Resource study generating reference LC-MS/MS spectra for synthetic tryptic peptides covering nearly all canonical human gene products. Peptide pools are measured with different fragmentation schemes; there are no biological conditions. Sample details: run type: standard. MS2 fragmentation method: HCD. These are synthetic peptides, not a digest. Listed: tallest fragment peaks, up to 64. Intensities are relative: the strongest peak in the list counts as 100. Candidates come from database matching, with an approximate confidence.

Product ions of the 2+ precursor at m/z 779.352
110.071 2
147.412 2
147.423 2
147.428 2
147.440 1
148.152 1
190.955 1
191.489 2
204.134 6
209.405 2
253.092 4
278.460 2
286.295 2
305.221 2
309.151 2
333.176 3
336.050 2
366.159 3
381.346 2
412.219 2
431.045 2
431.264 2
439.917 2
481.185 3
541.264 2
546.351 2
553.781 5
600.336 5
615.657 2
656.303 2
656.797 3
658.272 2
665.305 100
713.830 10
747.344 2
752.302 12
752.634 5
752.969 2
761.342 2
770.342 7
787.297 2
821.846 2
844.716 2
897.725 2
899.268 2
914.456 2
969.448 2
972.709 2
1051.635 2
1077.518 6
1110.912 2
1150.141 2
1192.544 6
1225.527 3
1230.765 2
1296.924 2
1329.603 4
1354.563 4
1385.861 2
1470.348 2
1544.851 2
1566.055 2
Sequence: MPHDYGQEGPLEGK (prob. 99%)
PTMs: none
Chemical formula: C67H100N18O23S
Theoretical neutral mass: 1556.6929 Da
Share of listed intensity explained: 64%
Neutral mass: 1556.689 Da
Annotation: 110.07 is Imm-H, 204.13 is y_2, 253.09 is internal-HD, 333.18 is y_3, 366.16 is b_3, 481.19 is b_4, 600.34 is y_6, 656.30 is y_12-H2O^2, 656.80 is y_12-NH3^2, 665.31 is y_12^2, 713.83 is y_13^2, 770.34 is precursor-H2O^2, 914.46 is y_9, 1077.52 is y_10, 1192.54 is y_11, 1225.53 is b_11, 1329.60 is y_12, 1354.56 is b_12